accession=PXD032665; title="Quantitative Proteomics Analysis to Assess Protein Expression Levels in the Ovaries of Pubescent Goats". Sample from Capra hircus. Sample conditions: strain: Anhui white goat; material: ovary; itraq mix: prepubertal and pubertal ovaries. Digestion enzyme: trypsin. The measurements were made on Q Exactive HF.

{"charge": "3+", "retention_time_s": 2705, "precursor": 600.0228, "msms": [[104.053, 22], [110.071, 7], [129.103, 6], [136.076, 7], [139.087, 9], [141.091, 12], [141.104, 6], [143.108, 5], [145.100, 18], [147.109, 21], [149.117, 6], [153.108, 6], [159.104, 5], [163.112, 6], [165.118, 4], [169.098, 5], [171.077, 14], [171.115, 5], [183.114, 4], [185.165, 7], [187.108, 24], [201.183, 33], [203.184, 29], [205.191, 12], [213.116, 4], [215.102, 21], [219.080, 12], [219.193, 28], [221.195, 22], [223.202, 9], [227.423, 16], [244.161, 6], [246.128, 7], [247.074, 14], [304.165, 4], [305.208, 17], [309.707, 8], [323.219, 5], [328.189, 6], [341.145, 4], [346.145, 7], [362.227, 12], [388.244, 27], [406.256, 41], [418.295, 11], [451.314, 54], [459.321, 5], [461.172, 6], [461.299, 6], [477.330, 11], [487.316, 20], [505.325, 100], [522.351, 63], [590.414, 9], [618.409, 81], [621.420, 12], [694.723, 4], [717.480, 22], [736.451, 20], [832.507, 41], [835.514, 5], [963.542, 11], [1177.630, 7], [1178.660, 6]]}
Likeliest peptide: [iTRAQ8plex]-TVIVN[Deamidated]MVDVAK[iTRAQ8plex], secure
Mods: an iTRAQ 8-plex tag on the N-terminus, deamidation on N5 and an iTRAQ 8-plex tag on K11 | Error: -3.6 ppm | Bond coverage: 10 of 10 | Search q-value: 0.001
Fragment ions:
104.053 M immonium
187.108 internal VN[Deamidated]-CO
215.102 internal VN[Deamidated]
219.080 internal N[Deamidated]M-CO
247.074 internal N[Deamidated]M
305.208 intact tag
406.256 b1
451.314 y1
477.330 a2
487.316 b2-H2O
505.325 b2
522.351 y2
590.414 a3
618.409 b3
621.420 y3
717.480 b4
736.451 y4
832.507 b5
835.514 y5
963.542 b6
1177.630 b8